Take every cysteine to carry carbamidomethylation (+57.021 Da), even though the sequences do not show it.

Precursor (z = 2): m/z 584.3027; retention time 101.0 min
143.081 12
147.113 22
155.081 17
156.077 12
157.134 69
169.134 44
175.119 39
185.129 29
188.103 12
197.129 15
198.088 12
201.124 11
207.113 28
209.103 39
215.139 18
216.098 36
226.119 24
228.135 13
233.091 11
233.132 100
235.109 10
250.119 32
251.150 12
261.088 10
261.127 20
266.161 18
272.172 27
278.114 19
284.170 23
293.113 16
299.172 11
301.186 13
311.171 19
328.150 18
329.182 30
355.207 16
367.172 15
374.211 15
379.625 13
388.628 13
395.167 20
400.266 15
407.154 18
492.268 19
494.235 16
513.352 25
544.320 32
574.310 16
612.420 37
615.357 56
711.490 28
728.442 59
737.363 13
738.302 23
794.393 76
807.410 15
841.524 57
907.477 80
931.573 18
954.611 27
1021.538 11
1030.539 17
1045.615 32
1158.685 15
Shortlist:
1) M[Oxidation]ILGYWNVR: 0.99
Order taken from the database: M1-I2, G4-Y5, W6-V8
Peak identities: a2 = 233.132, y7 = 907.477, y6 = 794.393, y1 = 175.119, b2 = 261.127, y4 = 574.310, b3 = 374.211, b2-CH4SO = 197.129
Looks chimeric with: ALNYEINGYVVIKPR (3+), giving b2 = 185.129, y2 = 272.172, b3 = 299.172, y3 = 400.266, y4 = 513.352, y5 = 612.420, y6 = 711.490, y8 = 931.573, y9 = 1045.615

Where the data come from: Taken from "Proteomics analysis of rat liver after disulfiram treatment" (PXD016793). Biological source: Rattus norvegicus. Proteins were proteolysed with trypsin. Acquired on Q Exactive with HCD.